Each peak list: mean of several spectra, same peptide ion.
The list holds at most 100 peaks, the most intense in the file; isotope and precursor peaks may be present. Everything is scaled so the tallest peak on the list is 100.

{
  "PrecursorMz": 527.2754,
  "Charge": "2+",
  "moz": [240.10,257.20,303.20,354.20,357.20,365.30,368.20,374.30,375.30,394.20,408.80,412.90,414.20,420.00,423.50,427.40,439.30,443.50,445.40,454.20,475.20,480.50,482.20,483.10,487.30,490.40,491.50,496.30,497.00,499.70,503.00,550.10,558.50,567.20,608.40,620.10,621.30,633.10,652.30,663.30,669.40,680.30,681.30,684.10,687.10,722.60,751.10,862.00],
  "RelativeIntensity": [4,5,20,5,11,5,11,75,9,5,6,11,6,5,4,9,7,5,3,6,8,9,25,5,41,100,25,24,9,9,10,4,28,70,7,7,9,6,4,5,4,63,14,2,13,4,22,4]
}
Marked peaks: 303.20 -> y2, 374.30 -> y3, 487.30 -> y4, 558.50 -> y5, 240.10 -> b2, 368.20 -> b3, 496.30 -> b4, 567.20 -> b5, 680.30 -> b6, 357.20 -> y3-NH3, 669.40 -> y6-NH3, 550.10 -> b5-NH3, 663.30 -> b6-NH3, 375.30 -> y3 isotope, 681.30 -> b6 isotope
Leading candidate: Q[Gln->pyro-Glu]QQQALAQR (0.99)
Chemical formula: C43H72N16O15
Monoisotopic mass: 1052.5363 Da
Intensity explained: 52%
Backbone bonds with an ion: 6 of 8
Protein: Ferrochelatase (hemH, P23871)
Species: Escherichia coli
Residues the ladder does not order: Q1-Q2, Q8-R9

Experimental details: The biological material was derived from Escherichia coli. Fragmentation by CID. Low-resolution MS/MS; allow 0.5 m/z on fragment masses.